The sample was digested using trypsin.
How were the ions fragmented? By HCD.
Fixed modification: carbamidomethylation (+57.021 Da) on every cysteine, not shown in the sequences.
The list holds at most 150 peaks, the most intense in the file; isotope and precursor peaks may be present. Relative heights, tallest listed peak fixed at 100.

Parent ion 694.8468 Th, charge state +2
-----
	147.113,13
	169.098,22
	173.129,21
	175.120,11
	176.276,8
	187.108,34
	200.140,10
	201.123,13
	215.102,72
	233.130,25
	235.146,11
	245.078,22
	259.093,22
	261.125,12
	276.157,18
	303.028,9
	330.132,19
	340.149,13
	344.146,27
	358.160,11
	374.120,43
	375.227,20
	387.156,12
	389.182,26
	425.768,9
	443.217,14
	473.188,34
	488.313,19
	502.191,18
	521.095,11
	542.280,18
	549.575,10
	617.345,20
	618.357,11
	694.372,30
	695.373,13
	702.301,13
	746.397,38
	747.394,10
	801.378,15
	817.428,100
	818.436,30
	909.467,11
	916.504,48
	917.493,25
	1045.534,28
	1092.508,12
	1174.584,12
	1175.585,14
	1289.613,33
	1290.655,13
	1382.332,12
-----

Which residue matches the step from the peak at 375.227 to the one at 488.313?
It works out to 113.086, which fits leucine or isoleucine (L/I) (residue mass 113.084).

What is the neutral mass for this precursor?
1387.679 Da, obtained as 2 × (m/z − 1.00728).

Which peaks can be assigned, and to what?
  147.113 y1
  187.108 a2
  215.102 b2
  245.078 internal-DE
  259.093 internal-EE
  276.157 y2
  330.132 internal-AEE
  340.149 internal-EEV-H2O
  344.146 b3
  358.160 internal-EEV
  374.120 internal-DEE
  375.227 y3
  443.217 internal-AEEL
  473.188 b4
  488.313 y4
  617.345 y5
  746.397 y6
  747.394 y6 isotope
  817.428 y7
  818.436 y7 isotope
  916.504 y8
  1045.534 y9
  1174.584 y10
  1175.585 y10 isotope
  1289.613 y11

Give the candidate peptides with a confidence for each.
VDEEVAEELVEK (99%)

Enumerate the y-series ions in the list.
y1, y2, y3, y4, y5, y6, y7, y8, y9, y10 and y11.

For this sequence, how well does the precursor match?
Calculated m/z: 694.8432; error: +5.2 ppm.